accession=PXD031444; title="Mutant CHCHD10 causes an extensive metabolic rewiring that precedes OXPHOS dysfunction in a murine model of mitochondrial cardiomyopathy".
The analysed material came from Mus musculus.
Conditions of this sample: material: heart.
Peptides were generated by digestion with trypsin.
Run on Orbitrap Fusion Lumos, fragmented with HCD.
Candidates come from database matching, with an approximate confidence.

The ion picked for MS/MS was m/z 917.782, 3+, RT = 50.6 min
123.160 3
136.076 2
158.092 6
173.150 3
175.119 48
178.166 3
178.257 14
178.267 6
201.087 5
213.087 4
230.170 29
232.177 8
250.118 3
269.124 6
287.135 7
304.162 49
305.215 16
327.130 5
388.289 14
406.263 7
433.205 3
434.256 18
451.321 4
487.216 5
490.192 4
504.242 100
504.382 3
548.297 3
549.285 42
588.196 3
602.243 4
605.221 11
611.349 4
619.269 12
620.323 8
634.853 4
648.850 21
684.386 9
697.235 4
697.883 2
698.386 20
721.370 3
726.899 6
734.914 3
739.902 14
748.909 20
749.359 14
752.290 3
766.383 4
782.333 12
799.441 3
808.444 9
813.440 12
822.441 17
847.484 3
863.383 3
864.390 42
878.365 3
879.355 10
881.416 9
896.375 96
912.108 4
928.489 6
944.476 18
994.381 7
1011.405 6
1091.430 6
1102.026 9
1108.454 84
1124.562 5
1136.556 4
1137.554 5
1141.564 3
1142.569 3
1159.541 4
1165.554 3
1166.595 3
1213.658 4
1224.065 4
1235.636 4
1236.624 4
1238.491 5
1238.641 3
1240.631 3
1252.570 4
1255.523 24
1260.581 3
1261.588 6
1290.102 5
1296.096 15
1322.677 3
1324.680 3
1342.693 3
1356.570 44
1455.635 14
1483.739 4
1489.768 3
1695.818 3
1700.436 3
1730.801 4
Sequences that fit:
1) (tmtpro)-EDAEDK(tmtpro)VTFPDNYDAEER (confidence 99%)
Molecular formula: C106[13C]14H181N25[15N]4O44
Calculated mass: 2750.3168 Da
Source protein: Inactive ADP-ribosyltransferase ARH2 (Adprhl1, Q8BGK2)
Taxon: Mus musculus
Labelled peaks: [(175.119, "y1+"), (304.162, "y2+"), (433.205, "y3+"), (504.242, "y4+"), (619.269, "y5+"), (782.333, "y6+"), (896.375, "y7+"), (1011.405, "y8+"), (1108.454, "y9+"), (1255.523, "y10+"), (1356.570, "y11+"), (1455.635, "y12+"), (944.476, "y13++"), (1102.026, "y16++"), (1159.541, "y17++"), (434.256, "b1+"), (549.285, "b2+"), (620.323, "b3+"), (749.359, "b4+"), (864.390, "b5+"), (648.850, "b6++"), (698.386, "b7++"), (748.909, "b8++"), (822.441, "b9++"), (928.489, "b11++"), (158.092, "y1-NH3+"), (287.135, "y2-NH3+"), (487.216, "y4-NH3+"), (602.243, "y5-NH3+"), (878.365, "y7-H2O+"), (879.355, "y7-NH3+"), (994.381, "y8-NH3+"), (1091.430, "y9-NH3+"), (1238.491, "y10-NH3+"), (739.902, "b8-H2O++"), (813.440, "b9-H2O++"), (406.263, "a1+"), (721.370, "a4+"), (912.108, "prec-NH3+++"), (201.087, "AE internal"), (213.087, "PD internal"), (327.130, "PDN internal"), (490.192, "PDNY internal"), (605.221, "PDNYD internal"), (136.076, "Imm-Y"), (305.215, "intact tag")]